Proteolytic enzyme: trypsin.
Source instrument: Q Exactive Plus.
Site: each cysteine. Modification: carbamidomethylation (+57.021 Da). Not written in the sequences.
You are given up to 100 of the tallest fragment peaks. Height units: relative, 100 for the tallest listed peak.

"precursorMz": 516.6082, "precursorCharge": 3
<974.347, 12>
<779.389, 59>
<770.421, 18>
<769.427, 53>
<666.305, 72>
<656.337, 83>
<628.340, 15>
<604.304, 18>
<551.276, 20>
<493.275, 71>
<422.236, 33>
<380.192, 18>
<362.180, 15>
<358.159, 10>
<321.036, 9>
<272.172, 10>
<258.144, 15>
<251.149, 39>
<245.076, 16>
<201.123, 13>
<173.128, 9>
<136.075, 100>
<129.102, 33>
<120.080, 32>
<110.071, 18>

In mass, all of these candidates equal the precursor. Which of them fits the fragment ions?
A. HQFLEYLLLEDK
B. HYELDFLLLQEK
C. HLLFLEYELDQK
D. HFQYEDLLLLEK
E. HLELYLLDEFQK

E, peptide HLELYLLDEFQK. Ion types: b and y; matched: 0 for A, 0 for B, 1 for C, 0 for D and 9 for E.

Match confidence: near certain
Ions assigned:
* 110.071 = Imm-H
* 120.080 = Imm-F
* 129.102 = y1-H2O
* 136.075 = Imm-Y
* 245.076 = int DE
* 251.149 = b2
* 258.144 = y2-NH3
* 358.159 = int LDE
* 362.180 = b3-H2O
* 380.192 = b3
* 422.236 = y3
* 493.275 = b4
* 551.276 = y4
* 628.340 = a5
* 656.337 = b5
* 666.305 = y5
* 769.427 = b6
* 779.389 = y6